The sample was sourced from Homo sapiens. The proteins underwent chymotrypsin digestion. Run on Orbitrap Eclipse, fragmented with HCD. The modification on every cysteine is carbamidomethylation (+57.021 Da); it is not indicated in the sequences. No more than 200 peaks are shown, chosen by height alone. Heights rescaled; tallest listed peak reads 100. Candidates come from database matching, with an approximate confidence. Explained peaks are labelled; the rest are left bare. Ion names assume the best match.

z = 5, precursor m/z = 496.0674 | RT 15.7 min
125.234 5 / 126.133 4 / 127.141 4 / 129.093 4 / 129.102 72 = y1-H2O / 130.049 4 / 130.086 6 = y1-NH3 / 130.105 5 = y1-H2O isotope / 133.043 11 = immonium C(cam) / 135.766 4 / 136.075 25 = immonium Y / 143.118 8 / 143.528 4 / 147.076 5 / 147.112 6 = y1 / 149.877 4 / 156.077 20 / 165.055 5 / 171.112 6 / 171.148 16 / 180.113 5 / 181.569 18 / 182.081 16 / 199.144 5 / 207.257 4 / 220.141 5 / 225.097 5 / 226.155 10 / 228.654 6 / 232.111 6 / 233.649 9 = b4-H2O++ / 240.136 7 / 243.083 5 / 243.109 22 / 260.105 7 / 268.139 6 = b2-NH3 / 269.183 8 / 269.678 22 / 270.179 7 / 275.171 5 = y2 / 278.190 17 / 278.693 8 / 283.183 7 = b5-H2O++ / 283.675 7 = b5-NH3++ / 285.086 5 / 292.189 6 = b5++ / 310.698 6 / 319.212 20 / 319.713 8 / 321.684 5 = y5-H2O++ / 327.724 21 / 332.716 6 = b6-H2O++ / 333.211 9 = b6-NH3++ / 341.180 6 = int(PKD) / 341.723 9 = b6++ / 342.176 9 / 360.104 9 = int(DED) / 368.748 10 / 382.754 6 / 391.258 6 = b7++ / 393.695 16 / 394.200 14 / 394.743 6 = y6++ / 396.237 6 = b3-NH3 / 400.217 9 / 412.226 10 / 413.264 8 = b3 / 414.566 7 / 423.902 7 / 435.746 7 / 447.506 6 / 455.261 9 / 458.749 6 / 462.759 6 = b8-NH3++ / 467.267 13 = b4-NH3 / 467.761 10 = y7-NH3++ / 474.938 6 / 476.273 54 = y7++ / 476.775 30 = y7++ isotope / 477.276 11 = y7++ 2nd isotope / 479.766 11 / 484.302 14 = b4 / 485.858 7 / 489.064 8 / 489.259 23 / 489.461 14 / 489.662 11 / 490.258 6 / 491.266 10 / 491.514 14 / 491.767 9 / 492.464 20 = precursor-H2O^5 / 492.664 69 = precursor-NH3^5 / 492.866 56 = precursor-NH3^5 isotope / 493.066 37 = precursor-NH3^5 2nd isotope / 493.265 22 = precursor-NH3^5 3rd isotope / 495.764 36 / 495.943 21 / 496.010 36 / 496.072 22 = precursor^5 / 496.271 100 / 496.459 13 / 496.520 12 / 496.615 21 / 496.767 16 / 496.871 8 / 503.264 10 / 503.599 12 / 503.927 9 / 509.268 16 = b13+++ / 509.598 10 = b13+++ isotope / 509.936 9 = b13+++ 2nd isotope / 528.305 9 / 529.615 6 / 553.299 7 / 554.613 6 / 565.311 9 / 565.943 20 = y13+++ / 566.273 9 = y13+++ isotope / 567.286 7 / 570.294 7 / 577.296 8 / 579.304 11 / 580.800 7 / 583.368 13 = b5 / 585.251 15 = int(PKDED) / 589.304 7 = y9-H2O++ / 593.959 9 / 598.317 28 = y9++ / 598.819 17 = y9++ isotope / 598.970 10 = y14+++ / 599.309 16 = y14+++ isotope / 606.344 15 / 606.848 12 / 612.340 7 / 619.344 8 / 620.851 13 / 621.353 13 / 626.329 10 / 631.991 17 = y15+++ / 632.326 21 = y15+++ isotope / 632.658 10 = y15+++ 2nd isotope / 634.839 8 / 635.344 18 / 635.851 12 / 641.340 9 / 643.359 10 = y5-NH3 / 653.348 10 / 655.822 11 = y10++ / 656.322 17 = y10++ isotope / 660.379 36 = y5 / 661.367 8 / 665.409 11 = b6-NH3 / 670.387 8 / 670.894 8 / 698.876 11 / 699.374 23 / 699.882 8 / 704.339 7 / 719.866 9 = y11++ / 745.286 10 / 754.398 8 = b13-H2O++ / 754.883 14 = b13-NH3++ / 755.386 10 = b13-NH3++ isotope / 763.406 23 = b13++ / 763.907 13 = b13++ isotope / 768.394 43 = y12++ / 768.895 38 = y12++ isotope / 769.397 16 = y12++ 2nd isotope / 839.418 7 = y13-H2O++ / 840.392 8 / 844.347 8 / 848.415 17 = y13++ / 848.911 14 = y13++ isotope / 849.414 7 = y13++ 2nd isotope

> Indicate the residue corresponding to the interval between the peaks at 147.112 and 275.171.
The gap equals 128.059 and corresponds to glutamine (Q), which has a residue mass of 128.059.

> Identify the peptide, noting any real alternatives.
QRKAVVVCPKDEDYKQRTQK (99%)

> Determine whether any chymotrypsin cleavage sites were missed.
1 altogether: after Y14.

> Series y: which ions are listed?
y1, y2, y5, y6, y7, y9, y10, y11, y12, y13, y14 and y15.

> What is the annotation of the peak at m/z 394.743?
m/z 394.743, ion y6++, the last 6 residues (KQRTQK), charge 2+.

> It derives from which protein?
Heterogeneous nuclear ribonucleoprotein U (HNRNPU, Q00839), residues 600 to 619.